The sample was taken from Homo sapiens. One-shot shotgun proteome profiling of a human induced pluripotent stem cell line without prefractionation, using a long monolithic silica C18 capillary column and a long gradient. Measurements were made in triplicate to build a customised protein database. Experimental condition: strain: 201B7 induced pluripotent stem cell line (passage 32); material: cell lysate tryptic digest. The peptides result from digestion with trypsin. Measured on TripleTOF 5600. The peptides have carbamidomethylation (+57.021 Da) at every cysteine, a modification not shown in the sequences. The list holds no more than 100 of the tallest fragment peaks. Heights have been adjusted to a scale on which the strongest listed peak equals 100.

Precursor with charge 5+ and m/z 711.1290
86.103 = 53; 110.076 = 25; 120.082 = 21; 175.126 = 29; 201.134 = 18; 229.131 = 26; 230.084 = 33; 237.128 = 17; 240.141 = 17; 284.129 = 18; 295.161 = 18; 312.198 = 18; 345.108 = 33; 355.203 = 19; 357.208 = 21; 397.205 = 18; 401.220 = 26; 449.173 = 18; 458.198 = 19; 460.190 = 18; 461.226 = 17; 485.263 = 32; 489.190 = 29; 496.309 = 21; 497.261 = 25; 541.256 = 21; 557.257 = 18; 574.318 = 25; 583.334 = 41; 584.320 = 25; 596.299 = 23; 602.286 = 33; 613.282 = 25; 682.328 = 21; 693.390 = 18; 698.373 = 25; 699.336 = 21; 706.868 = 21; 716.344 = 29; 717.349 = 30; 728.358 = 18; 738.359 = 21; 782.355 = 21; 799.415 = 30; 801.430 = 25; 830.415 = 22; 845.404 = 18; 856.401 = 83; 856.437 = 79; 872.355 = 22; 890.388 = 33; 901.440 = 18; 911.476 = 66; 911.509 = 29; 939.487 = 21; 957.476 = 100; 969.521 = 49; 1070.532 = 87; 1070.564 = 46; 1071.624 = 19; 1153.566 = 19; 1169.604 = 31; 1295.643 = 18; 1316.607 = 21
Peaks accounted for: y4 = 496.309, y5 = 583.334, y6 = 698.373, y7 = 799.415, y8 = 856.437, y9 = 969.521, y9++ = 485.263, y12 = 1316.607, b5 = 602.286, b6 = 716.344, b9 = 957.476, b10 = 1070.564, y4-NH3++ = 240.141, b9-H2O = 939.487, a2 = 237.128, internal DND = 345.108, internal TDMT = 449.173, immonium F = 120.082
Top candidate: TYSHLNIAGLVGSIDNDFCGTDMTIGTDSALHR (fairly high)
Calculated monoisotopic mass: 3550.6457 Da
Explained intensity: 34%
Backbone bonds with an ion: 11 of 32
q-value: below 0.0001
Species: Homo sapiens